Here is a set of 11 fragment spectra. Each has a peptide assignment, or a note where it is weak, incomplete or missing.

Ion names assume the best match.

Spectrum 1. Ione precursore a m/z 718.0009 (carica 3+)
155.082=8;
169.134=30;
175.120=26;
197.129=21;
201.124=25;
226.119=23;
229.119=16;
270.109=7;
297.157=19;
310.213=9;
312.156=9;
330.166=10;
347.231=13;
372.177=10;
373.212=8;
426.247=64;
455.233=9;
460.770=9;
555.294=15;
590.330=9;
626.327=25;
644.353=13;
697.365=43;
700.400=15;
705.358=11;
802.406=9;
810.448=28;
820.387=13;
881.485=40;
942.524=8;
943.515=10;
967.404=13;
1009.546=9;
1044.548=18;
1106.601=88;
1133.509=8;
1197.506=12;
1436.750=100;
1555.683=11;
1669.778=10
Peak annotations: 175.12 (y_1); 590.33 (y_5); 705.36 (y_6); 820.39 (y_7); 1197.51 (y_10); 1555.68 (y_13); 1133.51 (y_10-CH4SO); 270.11 (b_3-H2O)
Peptide call: EGTPVIMNLTEM(+15.99)DDTDAKR
Probability correct: 0.85
Chemical formula: C87H146N24O35S2; Bonds covered: 6 of 18; Protein's organism: Streptomyces rimosus

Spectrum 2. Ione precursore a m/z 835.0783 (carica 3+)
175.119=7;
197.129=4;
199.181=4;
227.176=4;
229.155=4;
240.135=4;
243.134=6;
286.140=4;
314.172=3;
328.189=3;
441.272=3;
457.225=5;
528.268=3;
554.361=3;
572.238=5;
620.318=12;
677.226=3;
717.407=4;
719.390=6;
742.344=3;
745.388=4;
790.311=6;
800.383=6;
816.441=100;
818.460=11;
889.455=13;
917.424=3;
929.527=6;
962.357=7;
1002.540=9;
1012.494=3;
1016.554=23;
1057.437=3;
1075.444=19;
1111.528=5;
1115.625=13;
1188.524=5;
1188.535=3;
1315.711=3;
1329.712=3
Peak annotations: 175.12 (y_1); 745.39 (y_7); 243.13 (b_2); 314.17 (b_3)
Peptide call: ELASAC(+57.02)SQLVADIEGTIDDAIVGR
Probability correct: 0.60

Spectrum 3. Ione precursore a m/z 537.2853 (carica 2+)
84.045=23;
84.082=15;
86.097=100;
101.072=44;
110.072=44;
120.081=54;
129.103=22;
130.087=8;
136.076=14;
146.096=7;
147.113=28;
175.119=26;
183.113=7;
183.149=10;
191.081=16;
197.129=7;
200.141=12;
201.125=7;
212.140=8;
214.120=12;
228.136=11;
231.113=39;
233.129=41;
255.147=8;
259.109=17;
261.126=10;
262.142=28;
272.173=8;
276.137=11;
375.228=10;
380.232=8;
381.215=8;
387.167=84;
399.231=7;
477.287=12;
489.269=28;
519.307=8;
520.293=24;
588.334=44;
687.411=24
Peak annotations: 147.11 (y_1); 262.14 (y_2); 375.23 (y_3); 489.27 (y_4); 588.33 (y_5); 687.41 (y_6); 259.11 (b_2); 387.17 (b_3); 129.10 (y_1-H2O); 130.09 (y_1-NH3); 399.23 (y_7-H2O²⁺); 84.05 (a_1); 231.11 (a_2); 200.14 (int. QV-CO); 214.12 (int. VN); 228.14 (int. QV); 276.14 (int. FQ); 84.08 (imm. K-NH3); 86.10 (imm. L/I); 101.07 (imm. Q); 120.08 (imm. F)
Peptide call: (-17.03)-QFQVVNLDK
Probability correct: 0.99
Chemical formula: C49H76N12O15; Bonds covered: 7 of 8; Protein's organism: Streptomyces rimosus

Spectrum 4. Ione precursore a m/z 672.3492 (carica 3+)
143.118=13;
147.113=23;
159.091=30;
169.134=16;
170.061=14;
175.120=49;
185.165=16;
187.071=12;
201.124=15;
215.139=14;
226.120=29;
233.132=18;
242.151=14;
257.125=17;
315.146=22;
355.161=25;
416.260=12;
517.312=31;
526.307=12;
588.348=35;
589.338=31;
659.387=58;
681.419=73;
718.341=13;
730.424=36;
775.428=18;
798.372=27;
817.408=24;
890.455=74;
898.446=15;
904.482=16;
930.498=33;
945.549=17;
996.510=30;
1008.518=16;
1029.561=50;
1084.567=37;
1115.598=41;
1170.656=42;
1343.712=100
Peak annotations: 175.12 (y_1); 416.26 (y_4); 517.31 (y_5); 588.35 (y_6); 659.39 (y_7); 730.42 (y_8); 890.46 (y_9); 257.13 (b_4); 1008.52 (b_13-H2O); 242.15 (int. GAL)
Peptide call: AGGALGVLGGDGTVC(+57.02)AAATAAVR
Probability correct: 0.90
Chemical formula: C83H143N27O29S; Bonds covered: 8 of 22; Protein's organism: Streptomyces rimosus

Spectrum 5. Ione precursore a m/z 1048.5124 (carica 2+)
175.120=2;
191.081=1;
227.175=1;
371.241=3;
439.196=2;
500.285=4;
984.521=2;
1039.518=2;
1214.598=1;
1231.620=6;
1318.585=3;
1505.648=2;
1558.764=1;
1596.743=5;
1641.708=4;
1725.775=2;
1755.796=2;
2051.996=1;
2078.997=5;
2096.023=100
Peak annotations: 175.12 (y_1); 371.24 (y_3); 500.29 (y_4); 1231.62 (y_10); 1558.76 (y_13); 439.20 (b_4); 1596.74 (b_14); 1725.78 (b_15); 1214.60 (y_10-NH3); 1039.52 (precursor-H2O²⁺); 2096.02 (precursor)
Peptide call: (-17.03)-QQAQVPTEPHPERDEPVR
Probability correct: 0.90
Chemical formula: C89H138N28O31; Bonds covered: 6 of 17; Protein's organism: Streptomyces rimosus

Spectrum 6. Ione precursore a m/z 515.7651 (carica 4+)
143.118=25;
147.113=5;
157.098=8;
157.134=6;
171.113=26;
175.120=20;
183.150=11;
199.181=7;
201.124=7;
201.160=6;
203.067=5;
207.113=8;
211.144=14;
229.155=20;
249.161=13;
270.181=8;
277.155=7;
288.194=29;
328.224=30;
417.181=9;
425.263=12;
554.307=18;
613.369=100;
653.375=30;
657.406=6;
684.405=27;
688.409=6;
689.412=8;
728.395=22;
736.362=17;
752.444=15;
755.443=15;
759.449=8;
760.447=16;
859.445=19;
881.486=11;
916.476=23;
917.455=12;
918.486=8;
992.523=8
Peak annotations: 175.12 (y_1); 425.26 (y_3); 554.31 (y_4); 653.38 (y_5); 752.44 (y_6); 881.49 (y_7); 736.36 (b_7); 992.52 (y_8-NH3); 199.18 (a_2)
Peptide call: LLDHEAGLSDQEVVEHLR
Probability correct: 0.90
Chemical formula: C88H142N26O31; Bonds covered: 7 of 17; Protein's organism: Streptomyces rimosus

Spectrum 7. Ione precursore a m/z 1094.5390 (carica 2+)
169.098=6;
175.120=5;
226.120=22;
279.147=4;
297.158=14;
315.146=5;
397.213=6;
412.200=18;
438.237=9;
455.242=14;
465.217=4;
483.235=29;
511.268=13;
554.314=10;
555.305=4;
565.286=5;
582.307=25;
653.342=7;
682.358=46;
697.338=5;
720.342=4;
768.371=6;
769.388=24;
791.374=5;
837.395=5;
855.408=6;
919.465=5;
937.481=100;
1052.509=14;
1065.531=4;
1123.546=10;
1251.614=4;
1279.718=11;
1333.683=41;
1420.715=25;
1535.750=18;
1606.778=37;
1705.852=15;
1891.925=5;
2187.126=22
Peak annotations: 438.24 (y_4); 682.36 (y_6); 769.39 (y_7); 937.48 (y_9); 1052.51 (y_10); 1123.55 (y_11); 1333.68 (y_13); 1420.72 (y_14); 1535.75 (y_15); 1606.78 (y_16); 1705.85 (y_17); 1891.93 (y_18); 169.10 (b_2); 297.16 (b_3); 483.24 (b_4); 582.31 (b_5); 653.34 (b_6); 768.37 (b_7); 855.41 (b_8); 1065.53 (b_10); 1251.61 (b_12); 919.47 (y_9-H2O); 279.15 (b_3-H2O); 837.40 (b_8-H2O); 455.24 (a_4); 554.31 (a_5); 226.12 (int. PQ); 315.15 (int. QW); 397.21 (int. PLAD); 412.20 (int. PQW); 465.22 (int. PFGY); 511.27 (int. PQWV); 697.34 (int. PQWVAD)
Peptide call: APQWVADSPLADPASPFGYAK
Probability correct: 0.99
Chemical formula: C102H146N24O30; Bonds covered: 13 of 20; Protein's organism: Streptomyces rimosus

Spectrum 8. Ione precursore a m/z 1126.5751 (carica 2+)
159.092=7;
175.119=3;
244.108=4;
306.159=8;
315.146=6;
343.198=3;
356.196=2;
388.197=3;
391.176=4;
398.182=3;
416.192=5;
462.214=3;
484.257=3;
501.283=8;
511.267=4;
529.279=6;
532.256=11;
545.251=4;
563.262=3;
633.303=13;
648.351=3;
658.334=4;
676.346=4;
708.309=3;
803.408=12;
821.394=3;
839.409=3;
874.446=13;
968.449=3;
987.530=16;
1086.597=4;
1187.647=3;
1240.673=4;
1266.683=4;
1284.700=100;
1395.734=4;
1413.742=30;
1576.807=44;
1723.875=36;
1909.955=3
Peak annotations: 175.12 (y_1); 306.16 (y_2); 532.26 (y_4); 633.30 (y_5); 803.41 (y_7); 874.45 (y_8); 987.53 (y_9); 1086.60 (y_10); 1187.65 (y_11); 1284.70 (y_12); 1413.74 (y_13); 1576.81 (y_14); 1723.88 (y_15); 1909.96 (y_16); 343.20 (b_4); 529.28 (b_5); 676.35 (b_6); 839.41 (b_7); 968.45 (b_8); 1266.68 (y_12-H2O); 1395.73 (y_13-H2O); 511.27 (b_5-H2O); 658.33 (b_6-H2O); 821.39 (b_7-H2O); 501.28 (a_5); 648.35 (a_6); 244.11 (int. GW); 315.15 (int. AGW); 391.18 (int. GWF); 416.19 (int. TAGW); 462.21 (int. AGWF); 159.09 (imm. W)
Peptide call: LTAGWFYEPTVLAGITPEMR
Probability correct: 0.99
Chemical formula: C105H158N24O29S; Bonds covered: 14 of 19; Protein's organism: Streptomyces rimosus

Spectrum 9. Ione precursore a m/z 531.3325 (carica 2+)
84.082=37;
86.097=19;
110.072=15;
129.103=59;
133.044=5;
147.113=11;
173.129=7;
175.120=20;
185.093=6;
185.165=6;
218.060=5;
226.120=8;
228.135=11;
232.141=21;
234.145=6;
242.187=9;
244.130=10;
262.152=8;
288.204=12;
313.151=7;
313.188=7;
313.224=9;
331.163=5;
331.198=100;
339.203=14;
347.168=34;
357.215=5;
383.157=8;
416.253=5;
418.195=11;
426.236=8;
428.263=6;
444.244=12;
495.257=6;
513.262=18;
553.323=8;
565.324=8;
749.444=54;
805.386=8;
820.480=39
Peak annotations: 175.12 (y_1); 288.20 (y_2); 553.32 (y_5); 749.44 (y_7); 820.48 (y_8); 242.19 (b_2); 313.22 (b_3); 84.08 (imm. K-NH3); 86.10 (imm. L/I); 110.07 (imm. H)
Peptide call: LKAPVGHALR
Probability correct: 0.99
Chemical formula: C48H84N16O11; Bonds covered: 5 of 9; Protein's organism: Streptomyces rimosus

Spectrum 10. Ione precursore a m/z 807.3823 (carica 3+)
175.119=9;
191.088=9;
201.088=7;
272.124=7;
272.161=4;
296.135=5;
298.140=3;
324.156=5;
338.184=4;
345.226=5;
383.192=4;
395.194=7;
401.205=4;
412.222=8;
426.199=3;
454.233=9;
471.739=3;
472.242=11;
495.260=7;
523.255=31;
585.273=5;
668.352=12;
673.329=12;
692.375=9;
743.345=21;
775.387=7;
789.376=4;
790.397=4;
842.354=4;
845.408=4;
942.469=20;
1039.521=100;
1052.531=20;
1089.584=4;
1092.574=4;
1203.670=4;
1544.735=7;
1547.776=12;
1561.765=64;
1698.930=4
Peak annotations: 175.12 (y_1); 673.33 (y_6); 845.41 (y_8); 942.47 (y_9); 471.74 (y_9²⁺); 1039.52 (y_10); 1561.77 (y_15); 1544.74 (y_15-NH3); 842.35 (b_9-NH3); 201.09 (int. EA); 298.14 (int. PEA); 324.16 (int. PPE); 395.19 (int. PPEA); 426.20 (int. PEAQ); 495.26 (int. PTAPQ); 523.26 (int. PPEAQ)
Peptide call: STENEGAAVPPEAQPPTAPQASDR
Probability correct: 0.90
Chemical formula: C100H158N30O40; Bonds covered: 6 of 23; Protein's organism: Streptomyces rimosus

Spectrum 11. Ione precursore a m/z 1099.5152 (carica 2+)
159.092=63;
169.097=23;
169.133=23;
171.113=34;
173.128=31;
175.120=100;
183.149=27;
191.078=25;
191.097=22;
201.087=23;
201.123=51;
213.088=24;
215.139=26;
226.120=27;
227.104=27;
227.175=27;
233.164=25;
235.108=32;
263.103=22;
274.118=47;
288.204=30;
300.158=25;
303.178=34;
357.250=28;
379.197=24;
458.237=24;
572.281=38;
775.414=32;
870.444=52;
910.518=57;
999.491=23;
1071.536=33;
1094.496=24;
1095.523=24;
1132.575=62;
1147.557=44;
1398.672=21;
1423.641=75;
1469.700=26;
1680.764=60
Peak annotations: 175.12 (y_1); 1423.64 (y_13); 1680.76 (y_16); 171.11 (b_2); 300.16 (b_3); 775.41 (b_8)
Peptide call: IGEAFSGISEEMGDVGMAIER
Probability correct: 0.90
Chemical formula: C92H148N24O34S2; Bonds covered: 5 of 20; Protein's organism: Streptomyces rimosus

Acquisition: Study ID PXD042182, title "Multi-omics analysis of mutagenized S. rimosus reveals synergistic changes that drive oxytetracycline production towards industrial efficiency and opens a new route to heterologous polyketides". The material is from Streptomyces rimosus subsp. rimosus. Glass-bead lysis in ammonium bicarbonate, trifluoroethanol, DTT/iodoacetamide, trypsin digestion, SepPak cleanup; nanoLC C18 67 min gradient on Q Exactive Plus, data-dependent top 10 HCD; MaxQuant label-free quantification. Digest: trypsin. The peak lists were processed by MaxQuant, which moves fragments of known charge to their 1+ m/z.